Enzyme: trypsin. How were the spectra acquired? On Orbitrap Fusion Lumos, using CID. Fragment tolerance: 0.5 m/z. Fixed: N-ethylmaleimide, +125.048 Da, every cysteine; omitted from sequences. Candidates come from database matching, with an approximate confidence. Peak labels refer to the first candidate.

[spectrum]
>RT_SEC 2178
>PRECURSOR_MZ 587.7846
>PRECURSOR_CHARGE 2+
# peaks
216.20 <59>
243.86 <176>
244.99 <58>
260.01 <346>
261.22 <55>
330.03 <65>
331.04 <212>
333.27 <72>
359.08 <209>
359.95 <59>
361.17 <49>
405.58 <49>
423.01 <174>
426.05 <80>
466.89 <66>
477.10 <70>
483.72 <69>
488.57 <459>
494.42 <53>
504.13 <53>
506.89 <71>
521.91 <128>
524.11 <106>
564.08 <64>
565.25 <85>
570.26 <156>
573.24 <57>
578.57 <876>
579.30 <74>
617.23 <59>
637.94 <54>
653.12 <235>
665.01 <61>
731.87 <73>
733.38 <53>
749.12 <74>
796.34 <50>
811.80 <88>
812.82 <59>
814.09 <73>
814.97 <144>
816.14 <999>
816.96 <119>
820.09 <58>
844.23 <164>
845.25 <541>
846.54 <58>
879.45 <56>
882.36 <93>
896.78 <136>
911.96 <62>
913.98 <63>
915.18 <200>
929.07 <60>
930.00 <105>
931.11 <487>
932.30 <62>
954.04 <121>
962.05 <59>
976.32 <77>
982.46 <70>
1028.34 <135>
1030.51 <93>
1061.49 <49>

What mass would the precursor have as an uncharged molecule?
Result 1173.555 Da; calc: (m/z − 1.00728) × 2.

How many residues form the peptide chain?
Residues: 10.

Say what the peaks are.
423.01 y3 | 524.11 y4 | 653.12 y5 | 816.14 y6 | 1030.51 y8 | 359.08 b4 | 521.91 b5 | 1028.34 b9 | 504.13 b5-18 | 331.04 a4 | 260.01 y2 or b3 | 915.18 b8 or y7 | 578.57 precursor-18(2+) | 359.95 b4 M+1 | 816.96 y6 M+1

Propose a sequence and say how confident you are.
1) SGDVYETYLK (near certain)

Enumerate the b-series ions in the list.
b4, b5 and b9.

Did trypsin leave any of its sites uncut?
None present.